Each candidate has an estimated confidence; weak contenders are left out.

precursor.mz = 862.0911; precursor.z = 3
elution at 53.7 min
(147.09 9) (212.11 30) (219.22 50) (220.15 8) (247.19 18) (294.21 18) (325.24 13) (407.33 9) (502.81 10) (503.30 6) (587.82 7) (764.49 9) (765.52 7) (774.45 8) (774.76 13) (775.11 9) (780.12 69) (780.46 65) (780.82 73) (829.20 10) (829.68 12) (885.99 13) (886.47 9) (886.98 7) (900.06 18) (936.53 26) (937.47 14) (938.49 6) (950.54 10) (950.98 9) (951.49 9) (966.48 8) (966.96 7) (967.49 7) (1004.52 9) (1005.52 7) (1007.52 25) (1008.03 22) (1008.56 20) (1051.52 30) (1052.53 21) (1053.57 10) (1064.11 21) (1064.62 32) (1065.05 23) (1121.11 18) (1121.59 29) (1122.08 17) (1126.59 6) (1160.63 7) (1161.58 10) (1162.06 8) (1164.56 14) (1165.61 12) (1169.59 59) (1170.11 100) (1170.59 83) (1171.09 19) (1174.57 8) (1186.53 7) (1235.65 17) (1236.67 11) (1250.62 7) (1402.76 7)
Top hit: VFPNLNETLEAVALDGDNNEIFK + a sodium ion in place of a proton (+21.982 Da) (site open) (confidence 90%)
Protein match: DNA primase DnaG (dnaG, A9A2F9) | Protein positions: 292-314 | Organism: Nitrosopumilus maritimus | Observed mass: 2583.251 Da
Annotated peaks:
(147.09 9)(y1) (212.11 30)(unassigned) (219.22 50)(a2) (220.15 8)(unassigned) (247.19 18)(b2) (294.21 18)(y2) (325.24 13)(unassigned) (407.33 9)(y3) (502.81 10)(unassigned) (503.30 6)(unassigned) (587.82 7)(unassigned) (764.49 9)(y6) (765.52 7)(unassigned) (774.45 8)(unassigned) (774.76 13)(unassigned) (775.11 9)(unassigned) (780.12 69)(unassigned) (780.46 65)(unassigned) (780.82 73)(unassigned) (829.20 10)(unassigned) (829.68 12)(unassigned) (885.99 13)(y16++) (886.47 9)(unassigned) (886.98 7)(unassigned) (900.06 18)(unassigned) (936.53 26)(y8) (937.47 14)(y8 iso1) (938.49 6)(unassigned) (950.54 10)(y17++) (950.98 9)(unassigned) (951.49 9)(unassigned) (966.48 8)(unassigned) (966.96 7)(unassigned) (967.49 7)(unassigned) (1004.52 9)(unassigned) (1005.52 7)(unassigned) (1007.52 25)(y18++) (1008.03 22)(unassigned) (1008.56 20)(unassigned) (1051.52 30)(y9) (1052.53 21)(y9 iso1) (1053.57 10)(unassigned) (1064.11 21)(y19++) (1064.62 32)(unassigned) (1065.05 23)(unassigned) (1121.11 18)(y20++) (1121.59 29)(unassigned) (1122.08 17)(unassigned) (1126.59 6)(unassigned) (1160.63 7)(y21-H2O++) (1161.58 10)(b10-H2O) (1162.06 8)(unassigned) (1164.56 14)(y10) (1165.61 12)(y10 iso1) (1169.59 59)(y21++) (1170.11 100)(unassigned) (1170.59 83)(unassigned) (1171.09 19)(unassigned) (1174.57 8)(unassigned) (1186.53 7)(unassigned) (1235.65 17)(y11) (1236.67 11)(y11 iso1) (1250.62 7)(b11) (1402.76 7)(b13-H2O)

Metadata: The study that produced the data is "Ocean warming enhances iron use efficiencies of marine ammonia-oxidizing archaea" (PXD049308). Sample: Nitrosopumilus maritimus SCM1. The study asks how growth temperature and iron availability interact to shape iron requirements and iron use efficiency in the marine ammonia-oxidizing archaeon Nitrosopumilus maritimus SCM1. Cultures were grown at 23, 27 and 32 °C under low-iron (250 nM) and high-iron (1.25 µM) conditions, and whole-cell proteomes were compared. Sample conditions: strain: SCM1; material: whole cells; medium: trace metal clean medium with 1 mM ammonia. Enzyme used for proteolysis: trypsin. Recorded on Orbitrap Fusion. MS2 resolution: low (0.5 m/z tolerance).